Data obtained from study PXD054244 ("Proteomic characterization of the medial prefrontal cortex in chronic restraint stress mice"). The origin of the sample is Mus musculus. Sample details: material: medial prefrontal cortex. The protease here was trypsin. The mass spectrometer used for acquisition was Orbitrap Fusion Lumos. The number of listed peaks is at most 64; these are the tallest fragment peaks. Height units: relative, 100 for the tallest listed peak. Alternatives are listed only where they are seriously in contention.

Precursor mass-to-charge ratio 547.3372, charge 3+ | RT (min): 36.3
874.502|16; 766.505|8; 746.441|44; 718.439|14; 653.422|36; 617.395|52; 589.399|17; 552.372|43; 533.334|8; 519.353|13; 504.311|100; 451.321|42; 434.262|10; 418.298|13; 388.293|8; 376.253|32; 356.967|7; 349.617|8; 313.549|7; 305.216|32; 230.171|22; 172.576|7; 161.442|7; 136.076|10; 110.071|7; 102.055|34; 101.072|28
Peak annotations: 451.321 (y1 +K(tmtpro)), 552.372 (y2 +T), 653.422 (y3 +T), 766.505 (y4 +L), 376.253 (b1 +(tmtpro)-A), 504.311 (b2 +Q), 617.395 (b3 +L), 746.441 (b4 +E), 874.502 (b5 +Q), 589.399 (a3), 101.072 (imm Q), 102.055 (imm E), 305.216 (cleaved tag)
Hits: {"(tmtpro)-AQLEQLTTK(tmtpro)": 0.99}
Mods: a TMTpro tag on the N-terminus and a TMTpro tag on K9 | Monoisotopic mass: 1638.9802 Da | Precursor mass error: +5.8 ppm | Intensity explained: 78% | Bonds covered: 8 of 8 | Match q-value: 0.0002 | Precursor neutral mass: 1638.990 Da | Order taken from the database: none